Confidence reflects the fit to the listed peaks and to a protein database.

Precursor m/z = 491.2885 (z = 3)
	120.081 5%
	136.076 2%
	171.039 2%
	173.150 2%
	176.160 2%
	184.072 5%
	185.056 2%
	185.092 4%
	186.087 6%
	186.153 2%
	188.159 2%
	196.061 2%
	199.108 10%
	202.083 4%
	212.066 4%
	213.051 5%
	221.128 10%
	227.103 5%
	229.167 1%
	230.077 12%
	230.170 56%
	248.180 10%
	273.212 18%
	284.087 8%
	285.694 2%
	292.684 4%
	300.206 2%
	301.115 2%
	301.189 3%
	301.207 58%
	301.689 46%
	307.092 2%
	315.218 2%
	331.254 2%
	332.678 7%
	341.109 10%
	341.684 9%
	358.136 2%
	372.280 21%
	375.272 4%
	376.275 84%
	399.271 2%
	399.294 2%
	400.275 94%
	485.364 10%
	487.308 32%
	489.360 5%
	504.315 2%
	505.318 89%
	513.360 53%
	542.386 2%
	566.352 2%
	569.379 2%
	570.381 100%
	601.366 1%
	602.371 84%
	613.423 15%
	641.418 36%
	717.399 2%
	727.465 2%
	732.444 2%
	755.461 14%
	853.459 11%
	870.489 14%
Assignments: 570.381 b4 | 400.275 b2 | 505.318 y2 | 602.371 y3 | 376.275 y1 | 301.207 b1 | 230.170 cleaved tag | 513.360 b3 | 301.689 y3++ | 641.418 b5 | 487.308 y2-H2O | 372.280 a2 | 273.212 a1 | 613.423 a5 | 870.489 b7 | 755.461 b6 | 230.077 int(ND) | 853.459 b7-NH3 | 199.108 int(PE-CO) | 485.364 a3 | 186.087 int(AN) | 227.103 int(PE) | 292.684 y3-H2O++ | 202.083 int(ND-CO) | 358.136 int(GAND) | 301.115 int(AND) | 717.399 y4 | 727.465 a6 | 542.386 a4
Proposed sequence: [+229.1629]-AVLGANDPEK[+229.1629] [firm]
PTMs: a TMT 6/10/11-plex tag on the N-terminus and a TMT 6/10/11-plex tag on K10
Molecular formula: C59[13C]8H112N14[15N]2O20
Monoisotopic mass: 1470.8448 Da
Bonds covered: 9 of 9
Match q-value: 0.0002
From protein: Sterol-4-alpha-carboxylate 3-dehydrogenase, decarboxylating (NSDHL, Q15738)
Neutral mass: 1470.844 Da
Order not fixed by the main ion series: none

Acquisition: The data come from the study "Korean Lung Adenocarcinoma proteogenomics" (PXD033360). The biological material was derived from Homo sapiens. Experimental condition: material: lung tissue; clinical group: never-smoker lung adenocarcinoma without EGFR or ALK alteration; extract: tryptic peptides, high-pH reversed-phase fraction, global proteome; fraction: 17. Digestion was done with trypsin. Tandem mass spectra were obtained on Q Exactive by means of HCD fragmentation.